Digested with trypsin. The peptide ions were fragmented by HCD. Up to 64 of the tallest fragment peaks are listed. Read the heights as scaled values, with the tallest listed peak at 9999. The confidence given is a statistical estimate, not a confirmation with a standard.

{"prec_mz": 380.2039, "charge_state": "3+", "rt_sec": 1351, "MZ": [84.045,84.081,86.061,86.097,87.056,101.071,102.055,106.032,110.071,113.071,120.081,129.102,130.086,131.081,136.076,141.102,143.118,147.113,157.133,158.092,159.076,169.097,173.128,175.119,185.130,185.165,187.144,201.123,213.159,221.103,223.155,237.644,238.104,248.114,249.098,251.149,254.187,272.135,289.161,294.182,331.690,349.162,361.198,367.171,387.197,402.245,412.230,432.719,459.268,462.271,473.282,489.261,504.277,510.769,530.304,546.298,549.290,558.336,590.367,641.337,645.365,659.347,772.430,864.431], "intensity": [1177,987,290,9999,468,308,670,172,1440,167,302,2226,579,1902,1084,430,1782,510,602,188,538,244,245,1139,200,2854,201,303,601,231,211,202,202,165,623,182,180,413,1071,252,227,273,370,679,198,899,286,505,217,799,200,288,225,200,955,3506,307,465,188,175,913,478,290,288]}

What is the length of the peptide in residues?
10 amino acid residues.

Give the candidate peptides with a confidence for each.
TQHIEGAINR
Estimated probability: 99%

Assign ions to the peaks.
{"imm. E-H2O": 84.045, "imm. L/I": 86.097, "imm. N": 87.056, "imm. Q": 101.071, "imm. E": 102.055, "imm. H": 110.071, "y1-NH3": 158.092, "y1": 175.119, "y2-NH3": 272.135, "y2": 289.161, "b3-H2O": 349.162, "b3": 367.171, "y3": 402.245, "y4": 473.282, "y9-NH3++": 510.769, "y5": 530.304, "y6-H2O": 641.337, "y6": 659.347, "y7": 772.430}

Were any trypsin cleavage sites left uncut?
Zero missed sites.